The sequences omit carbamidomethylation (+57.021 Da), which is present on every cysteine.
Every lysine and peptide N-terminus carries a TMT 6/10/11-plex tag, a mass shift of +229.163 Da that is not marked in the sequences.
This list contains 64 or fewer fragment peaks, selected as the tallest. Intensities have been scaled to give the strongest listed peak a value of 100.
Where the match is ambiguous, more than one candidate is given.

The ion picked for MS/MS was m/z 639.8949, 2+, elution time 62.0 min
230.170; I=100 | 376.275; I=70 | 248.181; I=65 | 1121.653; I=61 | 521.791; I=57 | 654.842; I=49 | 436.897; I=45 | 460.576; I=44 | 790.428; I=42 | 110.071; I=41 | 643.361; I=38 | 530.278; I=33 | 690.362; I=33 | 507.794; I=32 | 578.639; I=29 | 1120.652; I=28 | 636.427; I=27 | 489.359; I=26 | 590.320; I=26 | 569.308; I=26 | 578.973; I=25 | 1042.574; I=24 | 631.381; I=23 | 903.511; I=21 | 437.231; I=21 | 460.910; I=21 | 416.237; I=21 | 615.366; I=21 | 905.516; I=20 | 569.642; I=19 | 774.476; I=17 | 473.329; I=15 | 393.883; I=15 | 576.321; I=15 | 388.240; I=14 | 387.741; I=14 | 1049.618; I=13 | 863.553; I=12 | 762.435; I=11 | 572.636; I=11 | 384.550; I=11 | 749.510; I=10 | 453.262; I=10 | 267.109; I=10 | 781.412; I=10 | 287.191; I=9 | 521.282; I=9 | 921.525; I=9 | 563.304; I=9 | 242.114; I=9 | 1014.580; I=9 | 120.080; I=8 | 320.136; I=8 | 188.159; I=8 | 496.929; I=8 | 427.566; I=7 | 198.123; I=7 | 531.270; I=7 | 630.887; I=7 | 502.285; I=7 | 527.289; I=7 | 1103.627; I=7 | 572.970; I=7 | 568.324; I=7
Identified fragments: immonium F at 120.080 | cleaved tag at 230.170 | b1 at 287.191 | y1 at 376.275 | a2 at 388.240 | b2 at 416.237 | y2 at 489.359 | a3 at 502.285 | b3 at 530.278 | a4 at 615.366 | precursor-H2O 2+ at 630.887 | precursor-NH3 2+ at 631.381 | y3 at 636.427 | b4 at 643.361 | y4 at 749.510 | a5 at 762.435 | b5 at 790.428 | y5 at 863.553 | b6 at 903.511
Proposed peptide: GENLFLK
Confidence in the match: 50%
Other candidates: GENIFIK (confidence 50%)
Leucine and isoleucine cannot be told apart here.

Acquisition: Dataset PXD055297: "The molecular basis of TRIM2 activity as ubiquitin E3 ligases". The study's record names Homo sapiens and Mus musculus. Conditions of this sample: method: TMT isobaric labelling, high pH reversed-phase fractionation, nanoLC-MS/MS DDA; fraction: fraction 3. Proteolysis: trypsin. Fragmentation | HCD.